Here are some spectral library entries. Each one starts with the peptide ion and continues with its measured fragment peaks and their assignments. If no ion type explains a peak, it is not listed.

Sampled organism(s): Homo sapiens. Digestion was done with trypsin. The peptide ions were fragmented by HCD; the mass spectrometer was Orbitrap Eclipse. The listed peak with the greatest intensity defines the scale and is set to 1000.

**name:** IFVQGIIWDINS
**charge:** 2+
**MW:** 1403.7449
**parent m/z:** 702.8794
Peak,Product m/z,intensity,assignment
1,101.0706,75,Imm-Q
2,120.0804,683,Imm-F
3,159.0912,392,Imm-W
4,186.0876,91,internal QG
5,201.1228,226,internal DI-CO
6,202.0820,237,y2-H2O
7,203.0658,259,y2-NH3
8,220.0924,414,y2
9,228.1341,194,internal VQ
10,229.1181,94,internal DI
11,233.1646,452,a2
12,261.1596,1000,b2
13,285.1570,83,internal VQG
14,299.1722,192,internal QGI
15,300.1707,76,internal IW
16,302.1130,148,internal WD
17,333.1780,89,y3
18,360.2287,83,b3
19,398.2405,52,internal VQGI
20,415.1976,196,internal IWD
21,432.2254,60,internal FVQG
22,448.2031,83,y4
23,488.2870,56,b4
24,528.2830,89,b5-NH3
25,545.3101,173,b5
26,630.3972,54,a6
27,634.2848,213,y5
28,658.3942,616,b6
29,693.8765,105,parent-H2O++
30,694.3719,246,parent-NH3++
31,730.3443,96,y6-NH3
32,747.3699,404,y6
33,771.4772,269,b7
34,957.5575,111,b8
35,1072.5840,155,b9
36,1185.6725,176,b10
Conf.: 99%